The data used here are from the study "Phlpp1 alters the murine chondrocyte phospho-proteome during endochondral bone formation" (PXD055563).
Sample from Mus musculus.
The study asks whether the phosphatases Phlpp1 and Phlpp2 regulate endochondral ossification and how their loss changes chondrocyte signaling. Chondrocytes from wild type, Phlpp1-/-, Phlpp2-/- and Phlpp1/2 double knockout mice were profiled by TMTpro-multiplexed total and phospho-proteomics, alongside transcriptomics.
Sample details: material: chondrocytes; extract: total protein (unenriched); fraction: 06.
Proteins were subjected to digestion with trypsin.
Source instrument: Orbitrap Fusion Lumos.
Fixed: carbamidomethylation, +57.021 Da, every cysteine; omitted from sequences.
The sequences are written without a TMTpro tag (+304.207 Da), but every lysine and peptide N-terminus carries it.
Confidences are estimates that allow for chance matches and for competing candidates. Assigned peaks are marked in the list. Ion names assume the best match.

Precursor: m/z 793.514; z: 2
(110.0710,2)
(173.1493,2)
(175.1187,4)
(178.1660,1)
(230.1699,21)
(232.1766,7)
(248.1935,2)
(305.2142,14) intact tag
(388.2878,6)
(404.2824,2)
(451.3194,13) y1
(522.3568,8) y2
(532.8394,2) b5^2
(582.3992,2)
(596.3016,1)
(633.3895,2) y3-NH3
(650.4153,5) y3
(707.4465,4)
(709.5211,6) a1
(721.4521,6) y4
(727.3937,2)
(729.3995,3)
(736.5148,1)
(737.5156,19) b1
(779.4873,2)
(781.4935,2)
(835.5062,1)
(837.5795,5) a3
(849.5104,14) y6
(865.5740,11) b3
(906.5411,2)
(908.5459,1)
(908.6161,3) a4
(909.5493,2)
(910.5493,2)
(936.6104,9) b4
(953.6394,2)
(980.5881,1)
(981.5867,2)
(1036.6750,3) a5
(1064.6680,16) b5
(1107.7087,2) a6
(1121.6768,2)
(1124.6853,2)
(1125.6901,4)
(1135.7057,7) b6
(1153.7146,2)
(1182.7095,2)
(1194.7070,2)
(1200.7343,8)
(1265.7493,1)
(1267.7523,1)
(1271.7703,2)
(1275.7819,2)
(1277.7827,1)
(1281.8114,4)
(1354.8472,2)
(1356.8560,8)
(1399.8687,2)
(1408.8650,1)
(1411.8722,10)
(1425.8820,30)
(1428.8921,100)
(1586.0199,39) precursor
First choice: KGAAQAK 99%
Modifications: only the fixed ones | Theoretical neutral mass: 1585.0133 Da | Intensity explained: 40% | Bond coverage: 5 of 6 | Protein match: Nucleolin (Ncl, P09405) | Location: 110-116